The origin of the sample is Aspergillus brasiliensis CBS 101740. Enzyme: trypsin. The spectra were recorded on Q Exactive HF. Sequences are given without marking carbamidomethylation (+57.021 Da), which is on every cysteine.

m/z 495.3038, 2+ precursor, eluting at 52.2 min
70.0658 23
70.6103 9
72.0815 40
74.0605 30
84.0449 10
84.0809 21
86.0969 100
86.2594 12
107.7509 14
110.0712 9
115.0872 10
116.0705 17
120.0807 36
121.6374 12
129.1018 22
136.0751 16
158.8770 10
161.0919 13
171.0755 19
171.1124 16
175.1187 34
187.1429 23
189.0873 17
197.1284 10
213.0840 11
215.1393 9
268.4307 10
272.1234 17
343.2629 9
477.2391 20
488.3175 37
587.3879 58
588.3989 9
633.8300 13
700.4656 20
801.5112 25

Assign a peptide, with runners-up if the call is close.
TSTLVSILR (0.99)

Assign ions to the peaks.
[(72.0815, "imm V"), (74.0605, "a1"), (86.0969, "imm L/I"), (161.0919, "a2"), (171.0755, "b2-H2O"), (175.1187, "y1"), (187.1429, "internal-TL-CO"), (189.0873, "b2"), (197.1284, "internal-TL-H2O"), (215.1393, "internal-TL"), (272.1234, "b3-H2O"), (488.3175, "y4"), (587.3879, "y5"), (700.4656, "y6"), (801.5112, "y7")]

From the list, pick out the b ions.
b2.